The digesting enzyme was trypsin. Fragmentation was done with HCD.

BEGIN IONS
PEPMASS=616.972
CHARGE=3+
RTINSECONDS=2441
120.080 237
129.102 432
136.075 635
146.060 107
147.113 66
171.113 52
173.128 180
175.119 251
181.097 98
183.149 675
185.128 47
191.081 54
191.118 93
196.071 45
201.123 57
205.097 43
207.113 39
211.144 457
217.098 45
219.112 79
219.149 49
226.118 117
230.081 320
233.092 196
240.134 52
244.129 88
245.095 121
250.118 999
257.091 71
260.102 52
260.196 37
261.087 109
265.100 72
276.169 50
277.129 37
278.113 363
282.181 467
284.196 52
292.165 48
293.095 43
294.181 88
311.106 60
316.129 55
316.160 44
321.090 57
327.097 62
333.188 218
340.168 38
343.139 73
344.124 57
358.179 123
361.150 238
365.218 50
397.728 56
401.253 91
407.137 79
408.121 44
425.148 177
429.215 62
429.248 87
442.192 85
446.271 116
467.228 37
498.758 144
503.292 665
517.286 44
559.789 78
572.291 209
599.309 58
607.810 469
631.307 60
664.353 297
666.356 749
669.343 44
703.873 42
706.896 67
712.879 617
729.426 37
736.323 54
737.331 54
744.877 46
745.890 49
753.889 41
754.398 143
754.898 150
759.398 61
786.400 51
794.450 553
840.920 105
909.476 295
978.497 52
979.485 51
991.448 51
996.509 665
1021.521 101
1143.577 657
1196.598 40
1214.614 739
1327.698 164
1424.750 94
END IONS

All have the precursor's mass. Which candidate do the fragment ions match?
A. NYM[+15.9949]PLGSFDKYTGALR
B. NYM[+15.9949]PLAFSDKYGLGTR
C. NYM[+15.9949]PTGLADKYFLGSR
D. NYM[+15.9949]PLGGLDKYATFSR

Pick B, NYM[+15.9949]PLAFSDKYGLGTR.

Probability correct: 99%
Annotated peaks: {"F immonium": 120.080, "Y immonium": 136.075, "internal GL": 171.113, "y1": 175.119, "internal PL-CO": 183.149, "internal LA": 185.128, "internal AF-CO": 191.118, "internal PL": 211.144, "internal M[+15.9949]P-CO": 217.098, "internal AF": 219.112, "internal DK": 244.129, "internal M[+15.9949]P": 245.095, "a2": 250.118, "b2-H2O": 260.102, "b2-NH3": 261.087, "y2": 276.169, "b2": 278.113, "internal PLA": 282.181, "internal KY": 292.165, "internal YM[+15.9949]": 311.106, "y3-NH3": 316.160, "y3": 333.188, "internal M[+15.9949]PL": 358.179, "b3-CH4SO": 361.150, "y7^2": 397.728, "b3-H2O": 407.137, "b3-NH3": 408.121, "b3": 425.148, "internal M[+15.9949]PLA": 429.215, "y4-NH3": 429.248, "y4": 446.271, "y9^2": 498.758, "y5": 503.292, "y10^2": 572.291, "y11^2": 607.810, "internal PLAFSD": 631.307, "y12^2": 664.353, "y6": 666.356, "y13-H2O^2": 703.873, "y13^2": 712.879, "y14-CH4SO^2": 754.398, "y14-CH4SO^2 13C": 754.898, "y14^2": 786.400, "y7": 794.450, "y8": 909.476, "y9-H2O": 978.497, "y9-NH3": 979.485, "b9-CH4SO": 991.448, "y9": 996.509, "y10": 1143.577, "y11-H2O": 1196.598, "y11": 1214.614, "y12": 1327.698, "y13": 1424.750}